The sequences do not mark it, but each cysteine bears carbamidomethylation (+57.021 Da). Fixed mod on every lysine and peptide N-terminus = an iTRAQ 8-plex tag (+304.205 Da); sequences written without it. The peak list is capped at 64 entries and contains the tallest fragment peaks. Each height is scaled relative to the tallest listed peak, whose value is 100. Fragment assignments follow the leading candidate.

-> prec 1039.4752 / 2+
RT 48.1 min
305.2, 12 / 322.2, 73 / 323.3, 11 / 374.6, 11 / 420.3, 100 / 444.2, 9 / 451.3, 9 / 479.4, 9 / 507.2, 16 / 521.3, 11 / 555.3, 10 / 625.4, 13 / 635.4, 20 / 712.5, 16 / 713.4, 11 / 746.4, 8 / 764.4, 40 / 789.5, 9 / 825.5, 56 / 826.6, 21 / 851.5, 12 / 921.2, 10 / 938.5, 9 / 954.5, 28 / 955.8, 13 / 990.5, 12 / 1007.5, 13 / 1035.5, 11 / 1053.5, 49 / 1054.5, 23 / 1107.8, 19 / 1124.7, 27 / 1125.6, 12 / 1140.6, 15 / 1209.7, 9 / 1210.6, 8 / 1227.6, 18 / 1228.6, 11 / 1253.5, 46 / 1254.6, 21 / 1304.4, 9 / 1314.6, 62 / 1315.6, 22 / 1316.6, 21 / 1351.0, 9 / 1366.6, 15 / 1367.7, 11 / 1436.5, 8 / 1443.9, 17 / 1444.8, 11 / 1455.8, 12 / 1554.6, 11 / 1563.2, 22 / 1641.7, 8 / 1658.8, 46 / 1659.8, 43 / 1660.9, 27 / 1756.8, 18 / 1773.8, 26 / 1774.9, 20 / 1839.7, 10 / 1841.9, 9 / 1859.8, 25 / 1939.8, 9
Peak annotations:
m/z 322.2: y2 +FR
m/z 451.3: y3 +E
m/z 625.4: y5 +SS
m/z 712.5: y6 +S
m/z 825.5: y7 +L
m/z 954.5: y8 +E
m/z 1140.6: y10 +DA
m/z 1227.6: y11 +S
m/z 1314.6: y12 +S
m/z 1658.8: y15 +SQE
m/z 420.3: b1 +D
m/z 507.2: b2 +S
m/z 635.4: b3 +Q
m/z 764.4: b4 +E
m/z 851.5: b5 +S
m/z 938.5: b6 +S
m/z 1053.5: b7 +D
m/z 1124.7: b8 +A
m/z 1253.5: b9 +E
m/z 1366.6: b10 +L
m/z 1756.8: b14
m/z 305.2: y2-NH3
m/z 521.3: y4-NH3
m/z 1007.5: y9-H2O
m/z 1209.7: y11-H2O
m/z 1641.7: y15-NH3
m/z 746.4: b4-H2O
m/z 1035.5: b7-H2O
m/z 479.4: a2
m/z 826.6: y7 13C
m/z 1054.5: b7 13C
m/z 1125.6: b8 13C
m/z 1210.6: y11-H2O 13C
m/z 1228.6: y11 13C
m/z 1254.6: b9 13C
m/z 1315.6: y12 13C
m/z 1367.7: b10 13C
m/z 1659.8: y15 13C
Top candidate: DSQESSDAELSSSEFR
Assignment confidence: confident
Mods: only the fixed ones; Elemental formula: C77[13C]7H132N23[15N]O37; Explained intensity: 72%; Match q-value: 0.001; From protein: Chromosome alignment-maintaining phosphoprotein 1 (Champ1, A6IWF8); Location: 612-627

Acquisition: organism=Rattus rattus. Conditions of this sample: material: INS-1E insulinoma cells; strain: INS-1E. For digestion, trypsin was used. How were the spectra acquired? On LTQ Orbitrap Velos, using CID. The fragment scans are low resolution (about ±0.5 m/z).